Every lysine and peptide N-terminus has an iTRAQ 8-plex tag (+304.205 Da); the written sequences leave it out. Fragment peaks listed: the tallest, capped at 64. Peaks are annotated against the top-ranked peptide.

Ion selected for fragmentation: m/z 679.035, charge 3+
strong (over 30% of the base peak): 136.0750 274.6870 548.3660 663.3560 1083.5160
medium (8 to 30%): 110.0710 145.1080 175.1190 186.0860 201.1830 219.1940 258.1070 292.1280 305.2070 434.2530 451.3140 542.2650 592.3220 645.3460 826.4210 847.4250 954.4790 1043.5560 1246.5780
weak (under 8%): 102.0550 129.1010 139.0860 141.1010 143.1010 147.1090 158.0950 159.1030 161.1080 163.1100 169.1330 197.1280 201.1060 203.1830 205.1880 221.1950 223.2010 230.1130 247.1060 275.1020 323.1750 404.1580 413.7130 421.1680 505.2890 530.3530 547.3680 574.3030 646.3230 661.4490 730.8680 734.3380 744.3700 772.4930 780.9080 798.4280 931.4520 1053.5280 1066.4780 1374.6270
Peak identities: y1 = 451.3140, y2 = 548.3660, y2²⁺ = 274.6870, y3 = 661.4490, b1 = 434.2530, b2 = 505.2890, b3 = 592.3220, b4 = 663.3560, b5 = 826.4210, b6 = 954.4790, b7 = 1083.5160, b8 = 1246.5780, b9 = 1374.6270, y2-H2O = 530.3530, b4-H2O = 645.3460, a5 = 798.4280, internal ASA = 230.1130, internal QE = 258.1070, internal YQ = 292.1280, internal YQE = 421.1680, Imm-E = 102.0550, Imm-Y = 136.0750
Candidate: EASAYQEYQLPK
Match confidence: 0.99
PTMs: only the fixed ones; Chemical formula: C78[13C]14H143N21[15N]2O28; Matched intensity: 65%; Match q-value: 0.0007; Species: Phaeodactylum tricornutum; Measured neutral mass: 2034.083 Da; Residues whose order the peaks leave open: none

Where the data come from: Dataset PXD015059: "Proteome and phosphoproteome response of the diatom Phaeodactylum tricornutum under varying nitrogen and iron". This sample is of Phaeodactylum tricornutum origin. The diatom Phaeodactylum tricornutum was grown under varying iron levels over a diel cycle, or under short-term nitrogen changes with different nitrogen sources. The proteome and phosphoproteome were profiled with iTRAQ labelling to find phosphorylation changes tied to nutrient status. The sample: material: cells. The protease here was trypsin. Spectra were acquired on LTQ Orbitrap Velos.